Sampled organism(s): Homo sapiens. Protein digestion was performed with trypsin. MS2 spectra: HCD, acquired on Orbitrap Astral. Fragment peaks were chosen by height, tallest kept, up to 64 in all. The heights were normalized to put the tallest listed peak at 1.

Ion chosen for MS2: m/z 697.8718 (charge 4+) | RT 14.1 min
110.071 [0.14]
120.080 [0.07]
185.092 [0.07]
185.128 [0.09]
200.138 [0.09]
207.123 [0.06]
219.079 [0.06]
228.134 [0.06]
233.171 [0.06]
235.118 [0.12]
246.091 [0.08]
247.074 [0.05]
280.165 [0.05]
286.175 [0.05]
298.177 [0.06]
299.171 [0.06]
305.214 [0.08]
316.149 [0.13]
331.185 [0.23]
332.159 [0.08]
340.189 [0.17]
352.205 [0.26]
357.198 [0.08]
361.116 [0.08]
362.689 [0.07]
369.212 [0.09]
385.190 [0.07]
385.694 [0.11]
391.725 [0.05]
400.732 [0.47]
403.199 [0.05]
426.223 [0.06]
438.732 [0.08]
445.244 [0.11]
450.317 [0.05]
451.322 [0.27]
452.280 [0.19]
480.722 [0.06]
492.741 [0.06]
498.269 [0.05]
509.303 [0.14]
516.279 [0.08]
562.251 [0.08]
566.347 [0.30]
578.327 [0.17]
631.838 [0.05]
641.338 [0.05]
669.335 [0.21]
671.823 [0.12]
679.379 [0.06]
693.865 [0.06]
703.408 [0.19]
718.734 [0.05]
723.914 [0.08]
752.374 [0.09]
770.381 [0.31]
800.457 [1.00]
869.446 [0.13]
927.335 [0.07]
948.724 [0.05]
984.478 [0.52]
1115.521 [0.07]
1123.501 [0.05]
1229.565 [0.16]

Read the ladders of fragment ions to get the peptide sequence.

Charge 4+ and m/z 697.8718 put the neutral mass of the precursor at 2787.458 Da.

Reading from the C-terminal end, the y series starts at water plus a proton (19.018):
y1 451.322: +432.304 = K(+304.21)
y2 566.347: +115.025 = D
y3 703.408: +137.061 = H
y4 800.457: +97.049 = P
From the last y ion up to MH+: 1988.01 = a gap, left open

The b-ion series, read from the N-terminus, with a start of 1.007 (one proton):
b1 452.280: +451.273 = F with the terminal +304.21
b2 509.303: +57.023 = G
b3 669.335: +160.032 = C(+57.02)
b4 770.381: +101.046 = T
b5 869.446: +99.065 = V
b6 984.478: +115.032 = D
b7 1115.521: +131.043 = M
b8 1229.565: +114.044 = N

Given the precursor mass, the b ion at 1229.565 and the y ion at 800.457 break bonds that are 759.45 apart: a gap, left open

Putting the steps together: [+304.2071]-FGC[+57.0215]TVDMN[759.45]PHDK[+304.2071]. This is not a full sequence.

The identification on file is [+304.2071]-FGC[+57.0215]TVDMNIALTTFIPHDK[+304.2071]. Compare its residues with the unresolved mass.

- IALTTFI: calculated 759.453, observed 759.45
The whole peptide comes to 2787.458 Da, against 2787.458 measured.

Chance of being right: 99%
Fragment ions:
m/z 451.32: y1
m/z 566.35: y2
m/z 703.41: y3
m/z 352.21: y3(2+)
m/z 800.46: y4
m/z 400.73: y4(2+)
m/z 723.91: y10(2+)
m/z 452.28: b1
m/z 509.30: b2
m/z 669.34: b3
m/z 770.38: b4
m/z 869.45: b5
m/z 984.48: b6
m/z 1115.52: b7
m/z 1229.57: b8
m/z 391.73: y4-H2O(2+)
m/z 752.37: b4-H2O
m/z 641.34: a3
m/z 185.13: int IA
m/z 200.14: int NI-CO
m/z 207.12: int PH-CO
m/z 219.08: int DM-CO
m/z 228.13: int NI
m/z 235.12: int PH
m/z 246.09: int MN
m/z 247.07: int DM
m/z 286.18: int ALT
m/z 299.17: int NIA
m/z 316.15: int TVD
m/z 361.12: int DMN
m/z 110.07: H immonium
m/z 120.08: F immonium
m/z 305.21: whole tag